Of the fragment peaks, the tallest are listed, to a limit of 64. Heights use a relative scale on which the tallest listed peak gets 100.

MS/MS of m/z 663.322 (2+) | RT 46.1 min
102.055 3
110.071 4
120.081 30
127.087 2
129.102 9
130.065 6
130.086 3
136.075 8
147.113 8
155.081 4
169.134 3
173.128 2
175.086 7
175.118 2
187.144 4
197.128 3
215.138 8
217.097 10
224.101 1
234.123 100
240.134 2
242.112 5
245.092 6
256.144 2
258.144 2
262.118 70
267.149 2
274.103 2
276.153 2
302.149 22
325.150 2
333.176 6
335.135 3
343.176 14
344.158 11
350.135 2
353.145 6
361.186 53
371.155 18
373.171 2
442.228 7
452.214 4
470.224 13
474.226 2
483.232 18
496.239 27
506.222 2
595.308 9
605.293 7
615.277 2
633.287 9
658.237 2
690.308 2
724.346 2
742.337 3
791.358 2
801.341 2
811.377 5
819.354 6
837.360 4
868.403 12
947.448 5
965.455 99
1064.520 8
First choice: NFVPGSEVYGEK (0.99)
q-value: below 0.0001
Protein match: rRNA 2'-O-methyltransferase fibrillarin (Fib, Q9W1V3)
Residues: 135-146
Organism: Drosophila melanogaster
Residues whose order the peaks leave open: N1-F2
Ion assignments:
- y1, 147.113
- y2, 276.153
- y3, 333.176
- y4, 496.239
- y5, 595.308
- y6, 724.346
- y7, 811.377
- y8, 868.403
- y9, 965.455
- y9++, 483.232
- y10, 1064.520
- b2, 262.118
- b3, 361.186
- y1-H2O, 129.102
- y1-NH3, 130.086
- y2-H2O, 258.144
- y9-H2O, 947.448
- y9-H2O++, 474.226
- b2-NH3, 245.092
- b3-H2O, 343.176
- b3-NH3, 344.158
- a2, 234.123
- int PG-CO, 127.087
- int PG, 155.081
- int VP-CO, 169.134
- int VP, 197.128
- int PGS-H2O, 224.101
- int PGS, 242.112
- int GSE, 274.103
- int YGE, 350.135
- int PGSE, 371.155
- int GSEV, 373.171
- int PGSEV, 470.224
- int PGSEVY, 633.287
- E immonium, 102.055
- F immonium, 120.081
- Y immonium, 136.075

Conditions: Species of origin: Drosophila melanogaster. Digestion enzyme: trypsin. Instrument used: Q Exactive. Fragmentation used: HCD.